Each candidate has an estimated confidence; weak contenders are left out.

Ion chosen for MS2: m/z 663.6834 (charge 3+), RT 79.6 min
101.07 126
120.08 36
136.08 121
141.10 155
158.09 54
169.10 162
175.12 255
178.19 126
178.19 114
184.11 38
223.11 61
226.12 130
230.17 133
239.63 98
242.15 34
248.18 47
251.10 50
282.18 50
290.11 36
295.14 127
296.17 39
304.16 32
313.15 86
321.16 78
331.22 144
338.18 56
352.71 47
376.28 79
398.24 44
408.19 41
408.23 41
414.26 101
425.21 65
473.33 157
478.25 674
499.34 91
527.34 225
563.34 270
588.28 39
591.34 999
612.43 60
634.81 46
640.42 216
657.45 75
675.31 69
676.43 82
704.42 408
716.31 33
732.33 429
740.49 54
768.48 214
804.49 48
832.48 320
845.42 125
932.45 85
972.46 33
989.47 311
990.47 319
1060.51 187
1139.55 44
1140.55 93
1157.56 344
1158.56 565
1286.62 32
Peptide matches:
1. (+229.16)-TM(+15.99)LLQPAGSLGSYSYR (confidence 0.99)
Modified residues: a TMT 6/10/11-plex tag on the N-terminus and oxidation on M2
Elemental formula: C85[13C]4H142N21[15N]O27S
Monoisotopic mass: 1988.0240 Da
Error: +2.2 ppm
Matched intensity: 77%
Bonds covered: 15 of 15
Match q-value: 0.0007
From protein: Prostaglandin-H2 D-isomerase (PTGDS, P41222)
Position in protein: 93-108
Organism: Homo sapiens
Measured neutral mass: 1988.028 Da
Order not shown by the fragments: none
Assignments: 101.07 -> Q immonium; 136.08 -> Y immonium; 141.10 -> PA-CO internal; 158.09 -> y1-NH3; 169.10 -> PA internal; 175.12 -> y1; 223.11 -> SY-CO internal; 226.12 -> QP internal; 230.17 -> tag ion; 242.15 -> LQ internal; 251.10 -> SY internal; 313.15 -> PAGS internal; 321.16 -> y2-NH3; 331.22 -> b1; 338.18 -> y2; 408.19 -> y3-NH3; 414.26 -> b2-CH4SO; 425.21 -> y3; 478.25 -> b2; 527.34 -> b3-CH4SO; 563.34 -> a3; 588.28 -> y4; 591.34 -> b3; 640.42 -> b4-CH4SO; 675.31 -> y5; 676.43 -> a4; 704.42 -> b4; 732.33 -> y6; 768.48 -> b5-CH4SO; 804.49 -> a5; 832.48 -> b5; 845.42 -> y7; 932.45 -> y8; 989.47 -> y9; 990.47 -> y9 M+1; 1060.51 -> y10; 1139.55 -> y11-H2O; 1157.56 -> y11

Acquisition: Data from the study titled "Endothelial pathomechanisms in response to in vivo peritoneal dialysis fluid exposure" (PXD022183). The sample was prepared from Homo sapiens. Micro-dissected arteriolar rings lysed in urea/thiourea/CHAPS buffer, FASP tryptic digestion, TMT 10-plex labelling, pooled, high-pH reverse-phase offline fractionation, low-pH nano-LC-MS/MS with data-dependent top-15 HCD on Orbitrap. Proteins were cut into peptides with trypsin. Fragment spectra were generated by HCD and measured on Q Exactive.